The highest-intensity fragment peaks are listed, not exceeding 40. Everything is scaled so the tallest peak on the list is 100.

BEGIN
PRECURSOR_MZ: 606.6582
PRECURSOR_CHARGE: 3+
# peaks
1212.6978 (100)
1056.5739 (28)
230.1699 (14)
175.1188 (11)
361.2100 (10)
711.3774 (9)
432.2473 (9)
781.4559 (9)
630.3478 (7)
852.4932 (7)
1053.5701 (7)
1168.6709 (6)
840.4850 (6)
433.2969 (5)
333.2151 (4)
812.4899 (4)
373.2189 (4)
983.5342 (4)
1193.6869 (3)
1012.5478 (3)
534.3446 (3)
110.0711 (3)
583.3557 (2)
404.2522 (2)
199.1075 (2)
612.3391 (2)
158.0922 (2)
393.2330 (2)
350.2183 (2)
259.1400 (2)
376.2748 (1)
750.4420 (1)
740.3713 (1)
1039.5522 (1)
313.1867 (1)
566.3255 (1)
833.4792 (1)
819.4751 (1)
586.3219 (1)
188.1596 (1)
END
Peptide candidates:
- VLHFDQVTENTTGK(+229.16) (confidence 85%)
Modifications: a TMT 6/10/11-plex tag on K14 | Error: +0.3 ppm | Matched intensity: 10% | Backbone bonds with an ion: 5 of 13 | Protein: Serpin B3 (SERPINB3, P29508) | Location: 56-69 | Taxon: Homo sapiens
Assigned peaks:
110.0711 → immonium H
230.1699 → whole tag
350.2183 → b(3)
376.2748 → y(1)
433.2969 → y(2)
534.3446 → y(3)
740.3713 → b(6)

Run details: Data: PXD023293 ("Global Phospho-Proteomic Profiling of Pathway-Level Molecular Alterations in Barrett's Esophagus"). This one is from Homo sapiens. Experimental condition: material: esophageal biopsy; multiplexed: Barrett's esophagus, paired adjacent normal and non-Barrett's control biopsies. Enzyme: trypsin. Instrument: Q Exactive HF-X. Processing: isotope clusters collapsed and converted to charge 1; other peaks left as measured.